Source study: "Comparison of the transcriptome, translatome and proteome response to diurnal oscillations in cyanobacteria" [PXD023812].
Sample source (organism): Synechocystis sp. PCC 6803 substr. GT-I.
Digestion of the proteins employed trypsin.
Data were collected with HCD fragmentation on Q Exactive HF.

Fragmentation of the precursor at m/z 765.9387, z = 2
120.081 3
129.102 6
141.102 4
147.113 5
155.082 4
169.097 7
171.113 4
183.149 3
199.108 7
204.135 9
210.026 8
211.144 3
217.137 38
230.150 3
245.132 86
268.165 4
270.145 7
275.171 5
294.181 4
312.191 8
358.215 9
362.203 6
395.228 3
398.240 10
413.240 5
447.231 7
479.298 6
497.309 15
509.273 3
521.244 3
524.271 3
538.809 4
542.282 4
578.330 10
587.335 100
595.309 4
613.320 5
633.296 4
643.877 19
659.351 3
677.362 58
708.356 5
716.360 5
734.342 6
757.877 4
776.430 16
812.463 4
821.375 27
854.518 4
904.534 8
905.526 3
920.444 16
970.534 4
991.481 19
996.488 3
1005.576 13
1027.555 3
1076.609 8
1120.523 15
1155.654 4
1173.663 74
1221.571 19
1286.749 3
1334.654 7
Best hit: MLIPATKVPAFSAGK (almost certain)
Mods: none | Monoisotopic mass: 1529.8640 Da | Error: -0.7 ppm | Explained intensity: 72% | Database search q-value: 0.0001 | Protein match: DNA-binding protein HU (hup, P73418) | Neutral mass: 1529.863 Da
Ion assignments: [(587.335, "y(12)²⁺"), (245.132, "b(2)"), (1173.663, "y(12)"), (677.362, "y(7)"), (217.137, "a(2)"), (643.877, "y(13)²⁺"), (776.430, "y(8)"), (497.309, "int(PATKV)"), (1005.576, "y(10)"), (578.330, "y(12)-H2O²⁺"), (398.240, "int(PATK)"), (204.135, "y(2)"), (358.215, "b(3)"), (904.534, "y(9)"), (1076.609, "y(11)"), (169.097, "int(PA)"), (270.145, "int(PAT)"), (129.102, "y(1)-H2O"), (362.203, "y(4)"), (147.113, "y(1)"), (275.171, "y(3)"), (141.102, "int(PA-CO)"), (538.809, "y(11)²⁺"), (854.518, "b(8)"), (268.165, "int(VPA)"), (1155.654, "y(12)-H2O"), (120.081, "immonium F"), (1286.749, "y(13)"), (230.150, "int(TK)"), (211.144, "int(IP)"), (659.351, "y(7)-H2O"), (509.273, "y(5)"), (183.149, "int(IP-CO)")]